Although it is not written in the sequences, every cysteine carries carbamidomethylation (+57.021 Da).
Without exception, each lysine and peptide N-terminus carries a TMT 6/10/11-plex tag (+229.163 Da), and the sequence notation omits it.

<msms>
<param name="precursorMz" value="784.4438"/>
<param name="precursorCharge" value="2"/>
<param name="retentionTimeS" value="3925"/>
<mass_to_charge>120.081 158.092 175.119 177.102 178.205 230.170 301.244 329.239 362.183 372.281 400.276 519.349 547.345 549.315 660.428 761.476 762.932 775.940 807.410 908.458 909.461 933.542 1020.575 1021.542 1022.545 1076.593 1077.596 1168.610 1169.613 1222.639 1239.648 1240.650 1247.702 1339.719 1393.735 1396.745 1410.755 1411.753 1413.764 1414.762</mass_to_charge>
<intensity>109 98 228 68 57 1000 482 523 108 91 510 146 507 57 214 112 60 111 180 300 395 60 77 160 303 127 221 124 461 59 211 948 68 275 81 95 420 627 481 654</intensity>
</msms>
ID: VAFITGGGSGIGFR [near certain]
Mods: only the fixed ones; Chemical formula: C69[13C]4H115N18[15N]O19; Theoretical neutral mass: 1566.8721 Da; Cleavages seen: 8 of 13; From protein: Peroxisomal 2,4-dienoyl-CoA reductase [(3E)-enoyl-CoA-producing] (Decr2, Q9WV68); Order taken from the database: G6-S9, I11-F13
Fragment assignments:
mz,ion
120.081,imm. F
158.092,y1-NH3
175.119,y1
230.170,cleaved tag
301.244,a1
329.239,b1
362.183,y3-NH3
372.281,a2
400.276,b2
519.349,a3
547.345,b3
549.315,y5
660.428,b4
761.476,b5
807.410,y9
908.458,y10
1021.542,y11
1076.593,b10
1168.610,y12
1239.648,y13

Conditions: The sample analysed here came from Mus musculus. The proteins underwent trypsin digestion. Instrument: Orbitrap Fusion Lumos, HCD.